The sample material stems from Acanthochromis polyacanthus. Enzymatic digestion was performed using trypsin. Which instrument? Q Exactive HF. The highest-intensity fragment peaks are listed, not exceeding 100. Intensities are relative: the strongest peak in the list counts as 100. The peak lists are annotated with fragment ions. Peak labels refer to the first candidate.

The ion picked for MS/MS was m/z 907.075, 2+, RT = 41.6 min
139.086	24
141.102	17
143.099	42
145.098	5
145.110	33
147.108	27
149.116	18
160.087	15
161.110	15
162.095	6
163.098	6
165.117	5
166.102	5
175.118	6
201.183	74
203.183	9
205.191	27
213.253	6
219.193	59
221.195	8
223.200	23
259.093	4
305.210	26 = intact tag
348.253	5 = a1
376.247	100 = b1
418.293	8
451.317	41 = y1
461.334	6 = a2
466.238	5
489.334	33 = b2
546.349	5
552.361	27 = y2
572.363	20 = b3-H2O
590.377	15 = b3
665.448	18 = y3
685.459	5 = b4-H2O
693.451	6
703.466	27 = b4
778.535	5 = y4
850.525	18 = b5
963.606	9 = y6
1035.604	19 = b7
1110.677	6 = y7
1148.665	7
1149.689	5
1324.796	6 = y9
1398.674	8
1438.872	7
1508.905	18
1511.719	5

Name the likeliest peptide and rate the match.
(itraq8)-ALTLFGQLLTK(itraq8), secure, 99%

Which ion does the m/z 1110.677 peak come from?
Identity of m/z 1110.677: y7 - the last 7 residues (FGQLLTK), charge 1+.

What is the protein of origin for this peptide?
Plexin-A1 (A0A3Q1G4R9), residues 1349 to 1359 (other genes whose proteins hold it: 3).

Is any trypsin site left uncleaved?
There are none.

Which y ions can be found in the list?
y1, y2, y3, y4, y6, y7 and y9.